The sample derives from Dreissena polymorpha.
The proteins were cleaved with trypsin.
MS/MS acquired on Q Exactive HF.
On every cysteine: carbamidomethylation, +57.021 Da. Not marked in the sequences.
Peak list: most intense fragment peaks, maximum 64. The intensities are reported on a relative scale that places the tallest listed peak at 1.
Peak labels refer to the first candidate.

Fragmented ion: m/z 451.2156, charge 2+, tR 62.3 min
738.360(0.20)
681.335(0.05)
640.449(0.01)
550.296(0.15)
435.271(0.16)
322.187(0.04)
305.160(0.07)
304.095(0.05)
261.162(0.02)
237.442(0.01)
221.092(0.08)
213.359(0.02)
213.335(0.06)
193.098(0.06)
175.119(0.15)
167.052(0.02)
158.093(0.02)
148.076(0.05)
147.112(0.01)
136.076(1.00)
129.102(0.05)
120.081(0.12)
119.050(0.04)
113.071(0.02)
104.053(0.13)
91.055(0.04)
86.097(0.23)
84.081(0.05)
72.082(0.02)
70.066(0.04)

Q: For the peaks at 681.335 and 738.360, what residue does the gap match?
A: Measured gap 57.025 versus residue mass 57.021: a match to glycine (G).

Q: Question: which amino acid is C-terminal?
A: That is arginine (R).

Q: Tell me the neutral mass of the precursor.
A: From (m/z − 1.00728) × 2 we get 900.417 Da.

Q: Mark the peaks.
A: y1+ at 175.119 | y2+ at 322.187 | y3+ at 435.271 | y4+ at 550.296 | y5+ at 681.335 | y6+ at 738.360 | b2+ at 221.092 | y1-NH3+ at 158.093 | y2-NH3+ at 305.160 | a2+ at 193.098 | int GMD at 304.095 | immonium L/I at 86.097 | immonium M at 104.053 | immonium F at 120.081 | immonium Y at 136.076

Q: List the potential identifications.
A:
  YGMDIFR: very high, 99%

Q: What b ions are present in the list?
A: b2.

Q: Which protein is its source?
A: Pyruvate carboxylase (DPMN_097245, A0A9D4LCL5), residues 689 to 695.

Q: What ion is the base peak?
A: At m/z 136.076: immonium Y, corresponding to the immonium ion of tyrosine.